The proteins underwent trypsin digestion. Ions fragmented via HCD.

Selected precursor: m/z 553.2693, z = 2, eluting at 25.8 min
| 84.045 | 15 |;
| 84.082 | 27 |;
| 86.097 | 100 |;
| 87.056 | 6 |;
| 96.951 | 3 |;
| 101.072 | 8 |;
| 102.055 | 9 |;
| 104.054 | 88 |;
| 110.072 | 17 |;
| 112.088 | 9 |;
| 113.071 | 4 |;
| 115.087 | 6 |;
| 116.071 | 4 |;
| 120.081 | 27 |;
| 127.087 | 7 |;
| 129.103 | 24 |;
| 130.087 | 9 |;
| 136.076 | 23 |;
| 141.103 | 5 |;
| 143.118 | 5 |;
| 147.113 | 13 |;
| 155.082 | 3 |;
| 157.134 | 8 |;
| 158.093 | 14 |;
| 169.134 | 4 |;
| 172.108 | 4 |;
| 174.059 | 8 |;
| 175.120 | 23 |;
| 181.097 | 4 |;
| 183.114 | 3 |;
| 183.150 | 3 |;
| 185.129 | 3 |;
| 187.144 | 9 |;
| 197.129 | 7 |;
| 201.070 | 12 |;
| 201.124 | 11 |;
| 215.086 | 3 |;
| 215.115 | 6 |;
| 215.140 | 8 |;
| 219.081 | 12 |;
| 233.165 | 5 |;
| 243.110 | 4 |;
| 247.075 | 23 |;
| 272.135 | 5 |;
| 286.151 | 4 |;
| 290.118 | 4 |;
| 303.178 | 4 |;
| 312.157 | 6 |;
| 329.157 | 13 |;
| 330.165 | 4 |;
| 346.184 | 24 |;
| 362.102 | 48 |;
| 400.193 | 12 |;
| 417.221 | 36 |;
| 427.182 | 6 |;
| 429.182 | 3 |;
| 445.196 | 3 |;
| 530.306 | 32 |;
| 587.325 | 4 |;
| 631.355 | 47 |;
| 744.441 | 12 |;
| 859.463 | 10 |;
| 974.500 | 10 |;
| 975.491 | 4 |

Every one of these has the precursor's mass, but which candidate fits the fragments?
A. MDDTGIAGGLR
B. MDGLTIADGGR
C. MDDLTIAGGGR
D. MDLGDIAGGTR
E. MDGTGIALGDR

Answer: C

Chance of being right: 0.99
Peak annotations: 86.097 -> imm. L/I, 104.054 -> imm. M, 112.088 -> imm. R-NH3, 157.134 -> internal-IA-CO, 158.093 -> y1-NH3+, 175.120 -> y1+, 185.129 -> internal-IA, 187.144 -> internal-LT-CO, 197.129 -> internal-LT-H2O, 215.115 -> y2-NH3+, 215.140 -> internal-LT, 219.081 -> a2+, 243.110 -> internal-AGGG, 247.075 -> b2+, 272.135 -> y3-NH3+, 312.157 -> internal-DLT-H2O, 329.157 -> y4-NH3+, 330.165 -> internal-DLT, 346.184 -> y4+, 362.102 -> b3+, 400.193 -> y5-NH3+, 417.221 -> y5+, 445.196 -> internal-DDLT, 530.306 -> y6+, 631.355 -> y7+, 744.441 -> y8+, 859.463 -> y9+, 974.500 -> y10+